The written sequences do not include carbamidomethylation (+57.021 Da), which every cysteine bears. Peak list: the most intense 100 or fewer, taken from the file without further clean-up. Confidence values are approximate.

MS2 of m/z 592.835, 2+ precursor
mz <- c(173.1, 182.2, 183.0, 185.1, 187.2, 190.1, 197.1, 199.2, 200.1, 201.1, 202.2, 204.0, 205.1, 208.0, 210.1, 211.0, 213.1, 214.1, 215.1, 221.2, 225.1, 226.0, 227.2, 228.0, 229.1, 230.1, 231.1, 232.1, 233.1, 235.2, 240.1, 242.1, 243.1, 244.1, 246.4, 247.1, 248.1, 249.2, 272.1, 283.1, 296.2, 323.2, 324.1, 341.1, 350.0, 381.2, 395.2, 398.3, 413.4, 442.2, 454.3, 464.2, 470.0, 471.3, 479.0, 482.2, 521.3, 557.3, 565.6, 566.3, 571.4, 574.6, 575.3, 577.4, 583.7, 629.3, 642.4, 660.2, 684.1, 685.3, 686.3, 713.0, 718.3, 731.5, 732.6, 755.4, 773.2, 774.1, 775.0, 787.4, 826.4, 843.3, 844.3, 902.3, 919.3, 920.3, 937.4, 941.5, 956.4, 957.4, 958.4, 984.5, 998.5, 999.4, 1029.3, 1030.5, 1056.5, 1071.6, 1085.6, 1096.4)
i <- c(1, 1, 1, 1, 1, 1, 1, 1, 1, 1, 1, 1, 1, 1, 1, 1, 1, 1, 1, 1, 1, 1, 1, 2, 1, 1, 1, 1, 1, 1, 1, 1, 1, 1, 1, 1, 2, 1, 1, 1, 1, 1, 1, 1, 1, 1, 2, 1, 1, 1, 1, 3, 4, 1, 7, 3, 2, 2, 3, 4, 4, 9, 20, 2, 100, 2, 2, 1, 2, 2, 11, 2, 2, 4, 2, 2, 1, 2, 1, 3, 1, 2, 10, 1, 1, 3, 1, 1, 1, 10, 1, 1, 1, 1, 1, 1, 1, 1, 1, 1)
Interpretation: QVIGTGSFFPK(+4.03)
Probability: 99%
Formula: C56H81[2H]4N13O15
Share of listed intensity explained: 56%
Bonds covered: 5 of 10
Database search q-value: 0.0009
Taxon: Homo sapiens
Annotation: 583.7 (precursor-H2O++) | 686.3 (y6) | 844.3 (y8) | 957.4 (y9) | 482.2 (b5-NH3) | 920.3 (b9-NH3) | 787.4 (y7) | 228.0 (b2) | 248.1 (y2) | 958.4 (y9 iso1)

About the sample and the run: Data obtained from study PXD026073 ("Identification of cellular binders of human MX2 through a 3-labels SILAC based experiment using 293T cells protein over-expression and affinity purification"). Sample: Homo sapiens. Enzyme: trypsin. Measurements were performed with LTQ Orbitrap Velos as the instrument. Expect fragment mass errors of up to 0.5 m/z.